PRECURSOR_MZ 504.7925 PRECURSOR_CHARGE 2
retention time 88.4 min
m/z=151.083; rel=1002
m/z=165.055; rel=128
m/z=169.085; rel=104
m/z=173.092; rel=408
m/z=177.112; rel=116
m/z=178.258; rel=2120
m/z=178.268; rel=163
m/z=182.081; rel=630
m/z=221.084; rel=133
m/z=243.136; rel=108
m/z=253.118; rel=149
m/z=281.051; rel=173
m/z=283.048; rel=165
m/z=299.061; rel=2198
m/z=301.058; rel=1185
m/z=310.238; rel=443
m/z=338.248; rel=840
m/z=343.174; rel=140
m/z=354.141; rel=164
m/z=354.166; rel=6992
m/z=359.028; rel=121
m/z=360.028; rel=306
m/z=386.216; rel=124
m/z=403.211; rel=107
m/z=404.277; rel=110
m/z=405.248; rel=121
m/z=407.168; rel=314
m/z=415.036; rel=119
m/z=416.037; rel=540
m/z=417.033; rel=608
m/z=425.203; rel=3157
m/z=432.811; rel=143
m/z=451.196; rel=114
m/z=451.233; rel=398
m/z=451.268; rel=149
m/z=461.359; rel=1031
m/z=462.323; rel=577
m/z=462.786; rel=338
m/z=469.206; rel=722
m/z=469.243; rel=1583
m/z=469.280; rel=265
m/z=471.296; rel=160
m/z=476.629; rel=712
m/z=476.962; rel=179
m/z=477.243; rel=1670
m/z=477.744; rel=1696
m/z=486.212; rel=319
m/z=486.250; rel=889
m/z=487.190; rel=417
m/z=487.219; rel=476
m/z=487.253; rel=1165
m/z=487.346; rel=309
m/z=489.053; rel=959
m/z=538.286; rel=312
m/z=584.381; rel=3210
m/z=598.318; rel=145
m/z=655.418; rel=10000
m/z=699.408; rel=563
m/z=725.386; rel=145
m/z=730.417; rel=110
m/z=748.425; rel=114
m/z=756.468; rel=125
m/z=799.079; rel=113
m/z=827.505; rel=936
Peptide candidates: {"LFPLLATAY": "99%"}
Elemental formula: C51H77N9O12; Calculated mass: 1007.5692 Da; Cleavages seen: 6 of 8; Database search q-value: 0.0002; Protein match: Peroxisomal acyl-coenzyme A oxidase 1 (ACOX1, Q15067); Organism: Homo sapiens; Measured neutral mass: 1007.570 Da; Stretches of unproven order: L1-F2, P3-L4
Explained peaks:
| m/z | ion |
|---|---|
| 182.081 | y1 +Y |
| 253.118 | y2 +A |
| 354.166 | y3 +T |
| 425.203 | y4 +A |
| 538.286 | y5 +L |
| 748.425 | y7 +PL |
| 471.296 | b4 |
| 584.381 | b5 +L |
| 655.418 | b6 +A |
| 756.468 | b7 +T |
| 827.505 | b8 +A |
| 730.417 | y7-18 |
| 173.092 | internal-AT |

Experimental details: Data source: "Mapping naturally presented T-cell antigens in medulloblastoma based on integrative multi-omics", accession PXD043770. This sample is of Homo sapiens origin. Sample details: material: brain tumor tissue; clinical group: medulloblastoma; extract: HLA class I immunoprecipitation (W6/32). Note that the peptides were measured with no protease digestion. How were the spectra acquired? On Orbitrap Fusion Lumos, using CID.